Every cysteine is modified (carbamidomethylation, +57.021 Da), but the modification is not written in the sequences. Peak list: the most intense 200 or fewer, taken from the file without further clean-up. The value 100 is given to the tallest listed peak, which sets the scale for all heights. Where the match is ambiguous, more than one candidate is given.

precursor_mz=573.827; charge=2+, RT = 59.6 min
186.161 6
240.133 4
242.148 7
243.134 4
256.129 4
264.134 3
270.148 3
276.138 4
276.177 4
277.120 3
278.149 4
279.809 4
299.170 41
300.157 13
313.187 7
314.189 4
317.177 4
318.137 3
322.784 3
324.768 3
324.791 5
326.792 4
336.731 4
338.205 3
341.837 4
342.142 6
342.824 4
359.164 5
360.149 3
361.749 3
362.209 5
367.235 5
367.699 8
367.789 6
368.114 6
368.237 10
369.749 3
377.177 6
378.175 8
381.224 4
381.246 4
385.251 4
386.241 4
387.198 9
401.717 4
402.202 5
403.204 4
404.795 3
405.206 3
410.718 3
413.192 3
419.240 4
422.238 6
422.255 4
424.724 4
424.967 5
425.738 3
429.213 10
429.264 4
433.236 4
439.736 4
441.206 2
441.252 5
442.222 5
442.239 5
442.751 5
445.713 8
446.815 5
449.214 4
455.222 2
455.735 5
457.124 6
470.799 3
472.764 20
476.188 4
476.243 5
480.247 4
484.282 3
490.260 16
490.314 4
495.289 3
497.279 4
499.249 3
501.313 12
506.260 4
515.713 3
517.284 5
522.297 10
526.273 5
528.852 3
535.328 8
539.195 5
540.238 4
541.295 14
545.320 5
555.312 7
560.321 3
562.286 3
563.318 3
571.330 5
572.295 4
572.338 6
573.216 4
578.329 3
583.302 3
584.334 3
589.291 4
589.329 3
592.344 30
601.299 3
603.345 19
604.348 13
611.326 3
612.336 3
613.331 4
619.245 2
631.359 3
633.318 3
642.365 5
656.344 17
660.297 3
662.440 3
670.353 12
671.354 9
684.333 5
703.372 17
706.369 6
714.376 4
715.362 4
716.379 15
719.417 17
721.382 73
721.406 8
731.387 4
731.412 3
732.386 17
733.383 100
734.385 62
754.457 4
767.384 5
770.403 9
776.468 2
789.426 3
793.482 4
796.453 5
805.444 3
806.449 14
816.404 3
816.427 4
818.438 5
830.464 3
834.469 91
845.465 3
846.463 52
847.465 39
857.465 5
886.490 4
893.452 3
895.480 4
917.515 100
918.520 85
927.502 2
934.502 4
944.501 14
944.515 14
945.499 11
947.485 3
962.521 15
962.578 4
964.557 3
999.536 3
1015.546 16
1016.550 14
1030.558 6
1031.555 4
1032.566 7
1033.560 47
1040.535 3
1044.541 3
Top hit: LAQIEGLFQK (confidence 0.99)
Calculated mass: 1145.6445 Da | Intensity explained: 23% | Bond coverage: 7 of 9 | Protein: Transmembrane 7 superfamily member 3 (TM7SF3, Q08DX3) | Location: 549-558 | Protein's organism: Bos taurus | Neutral mass: 1145.639 Da | Residues whose order the peaks leave open: F8-K10
What each peak is: 313.187 (b3), 405.206 (y3-NH3), 422.238 (y3), 472.764 (y8-H2O++), 517.284 (y9++), 535.328 (y4), 555.312 (b5), 584.334 (a6), 592.344 (y5), 612.336 (b6), 703.372 (y6-H2O), 721.382 (y6), 834.469 (y7), 944.515 (y8-H2O), 962.521 (y8), 1015.546 (y9-H2O), 1016.550 (y9-H2O 13C), 1033.560 (y9)
Probably mixed in: INAIEIISDR (2+), giving 299.170 (b3), 377.177 (y3), 490.260 (y4), 541.295 (b5), 603.345 (y5), 732.386 (y6), 845.465 (y7)

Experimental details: The sample under study is from Bos taurus. Proteins were cut into peptides with trypsin. Instrument = timsTOF.